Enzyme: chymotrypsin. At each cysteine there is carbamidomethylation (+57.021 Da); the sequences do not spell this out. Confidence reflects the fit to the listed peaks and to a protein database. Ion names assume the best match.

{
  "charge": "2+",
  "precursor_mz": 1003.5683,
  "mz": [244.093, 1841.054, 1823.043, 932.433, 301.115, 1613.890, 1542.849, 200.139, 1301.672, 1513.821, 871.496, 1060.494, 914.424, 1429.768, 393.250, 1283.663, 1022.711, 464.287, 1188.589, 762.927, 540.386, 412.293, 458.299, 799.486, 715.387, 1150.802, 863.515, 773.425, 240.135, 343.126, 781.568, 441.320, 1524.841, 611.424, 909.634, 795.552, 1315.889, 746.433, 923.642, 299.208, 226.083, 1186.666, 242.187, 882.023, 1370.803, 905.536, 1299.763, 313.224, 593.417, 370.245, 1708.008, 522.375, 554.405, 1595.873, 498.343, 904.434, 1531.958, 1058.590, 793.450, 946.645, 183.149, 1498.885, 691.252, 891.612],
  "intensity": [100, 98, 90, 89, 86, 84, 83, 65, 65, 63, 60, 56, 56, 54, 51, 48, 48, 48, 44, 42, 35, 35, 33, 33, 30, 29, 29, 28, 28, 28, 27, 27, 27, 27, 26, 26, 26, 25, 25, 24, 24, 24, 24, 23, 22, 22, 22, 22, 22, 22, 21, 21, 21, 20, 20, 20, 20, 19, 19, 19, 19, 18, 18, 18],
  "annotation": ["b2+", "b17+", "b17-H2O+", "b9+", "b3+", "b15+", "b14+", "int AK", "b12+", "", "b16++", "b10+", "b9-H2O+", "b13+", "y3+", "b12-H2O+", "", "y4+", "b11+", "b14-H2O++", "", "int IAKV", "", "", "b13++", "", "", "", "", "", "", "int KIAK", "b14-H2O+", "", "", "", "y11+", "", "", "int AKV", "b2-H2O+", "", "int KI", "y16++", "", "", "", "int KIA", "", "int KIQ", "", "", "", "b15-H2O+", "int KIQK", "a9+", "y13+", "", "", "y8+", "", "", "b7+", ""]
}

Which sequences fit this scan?
DQGSSSEKIQKLKIAKVF
Match probability: 0.99

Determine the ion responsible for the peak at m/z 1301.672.
You are looking at b12+ at m/z 1301.672, which corresponds to the first 12 residues (DQGSSSEKIQKL), charge 1+.

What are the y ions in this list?
y3, y4, y8, y11, y13 and y16.